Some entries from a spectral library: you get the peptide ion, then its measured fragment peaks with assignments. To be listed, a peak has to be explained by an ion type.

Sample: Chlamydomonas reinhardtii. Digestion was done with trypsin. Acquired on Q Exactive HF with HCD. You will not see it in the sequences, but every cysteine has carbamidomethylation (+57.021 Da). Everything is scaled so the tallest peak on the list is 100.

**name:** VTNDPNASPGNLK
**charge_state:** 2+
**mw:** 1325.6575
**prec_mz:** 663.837
ProductMz	norm. int.	annotation
129.102	27	y1-18
130.087	9	y1-17
147.113	30	y1
173.129	58	a2
183.113	10	b2-18
201.123	57	b2
260.198	11	y2
269.123	14	PGN internal
283.141	10	PNA internal
297.157	13	b3-18
315.167	14	b3
331.124	38	TND internal
370.171	10	PNAS internal
382.212	10	PGNL internal
430.195	16	b4
449.245	23	y9(2+)
528.315	100	y5
615.345	30	y6
686.386	19	y7
800.425	20	y8
879.457	9	y9-18
880.449	7	y9-17
897.477	89	y9
1012.500	12	y10
1126.545	9	y11
P(correct): 99%

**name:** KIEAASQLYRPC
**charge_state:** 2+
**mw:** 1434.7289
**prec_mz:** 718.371
ProductMz	norm. int.	annotation
101.071	44	immonium Q
276.100	41	y2
343.233	51	a3
595.264	23	y4
708.353	20	y5
923.434	24	y7
924.444	26	y7 isotope
994.477	42	y8
1065.510	47	y9
1194.555	100	y10
1307.621	25	y11
P(correct): 99%

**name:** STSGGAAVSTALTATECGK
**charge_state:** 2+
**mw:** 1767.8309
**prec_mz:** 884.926
ProductMz	norm. int.	annotation
129.102	4	y1-18
143.082	8	AA internal
145.060	3	SG internal
147.113	5	y1
161.092	7	a2
171.077	16	b2-18
186.088	6	GGA internal
187.108	3	y2-17
189.087	12	b2
200.103	5	GAA internal
202.082	14	SGG internal
204.134	10	y2
257.125	10	GGAA internal
258.107	9	b3-18
273.119	19	SGGA internal
315.131	7	b4-18
364.164	43	y3
372.151	12	b5-18
461.197	9	b6
475.200	9	y4-18
493.207	17	y4
504.240	4	a7
514.224	26	b7-18
532.235	16	b7
594.255	39	y5
603.312	5	a8
613.292	8	b8-18
631.302	7	b8
665.293	31	y6
748.325	3	y7-18
766.340	40	y7
861.405	3	y8-18
879.425	29	y8
950.461	25	y9
1051.511	23	y10
1120.532	8	y11-18
1138.541	100	y11
1220.588	3	y12-17
1237.610	41	y12
1308.650	34	y13
1379.676	6	y14
P(correct): 99%

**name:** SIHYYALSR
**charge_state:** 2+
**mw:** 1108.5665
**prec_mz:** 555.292
ProductMz	norm. int.	annotation
110.072	100	immonium H
112.087	5	immonium R-17
136.076	7	immonium Y
158.093	8	y1-17
173.128	38	a2
175.119	30	y1
201.123	4	b2
262.151	5	y2
320.172	29	b3-18
338.182	27	b3
358.208	4	y3-17
375.234	4	y3
398.173	5	YYA internal
414.215	8	IHY internal
446.275	12	y4
455.233	39	y7(2+)
473.249	2	a4
483.230	5	b4-18
501.245	3	b4
535.227	2	HYYA internal
609.335	47	y5
754.391	3	y6-18
772.398	60	y6
909.458	18	y7
P(correct): 99%